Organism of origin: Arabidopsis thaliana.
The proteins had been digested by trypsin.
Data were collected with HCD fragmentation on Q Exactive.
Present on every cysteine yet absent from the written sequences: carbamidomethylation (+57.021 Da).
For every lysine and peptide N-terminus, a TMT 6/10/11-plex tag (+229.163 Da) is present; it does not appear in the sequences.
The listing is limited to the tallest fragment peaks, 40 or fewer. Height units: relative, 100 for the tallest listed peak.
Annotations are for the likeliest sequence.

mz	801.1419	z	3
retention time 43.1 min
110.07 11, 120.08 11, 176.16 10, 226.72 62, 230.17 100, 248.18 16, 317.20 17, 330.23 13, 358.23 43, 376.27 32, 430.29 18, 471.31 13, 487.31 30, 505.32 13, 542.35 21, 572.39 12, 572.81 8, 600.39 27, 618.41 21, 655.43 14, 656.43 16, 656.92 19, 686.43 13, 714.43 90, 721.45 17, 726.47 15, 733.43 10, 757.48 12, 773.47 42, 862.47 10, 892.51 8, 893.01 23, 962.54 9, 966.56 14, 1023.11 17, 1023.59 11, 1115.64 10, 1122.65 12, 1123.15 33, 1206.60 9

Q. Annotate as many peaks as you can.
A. whole tag (230.17) | a1 (330.23) | b1 (358.23) | y1 (376.27) | b2 (471.31) | y2-H2O (487.31) | y2 (505.32) | b3 (542.35) | y3-H2O (600.39) | y3 (618.41) | b4 (655.43) | b8++ (656.43) | b5 (726.47) | y4 (733.43) | y5 (862.47) | b12++ (892.51)

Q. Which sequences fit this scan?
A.
#1 QIALAIKDEVEDLEK	99%

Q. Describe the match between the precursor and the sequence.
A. Computed m/z 801.1434, giving -1.9 ppm error.

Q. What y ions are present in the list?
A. y1, y2, y3, y4 and y5.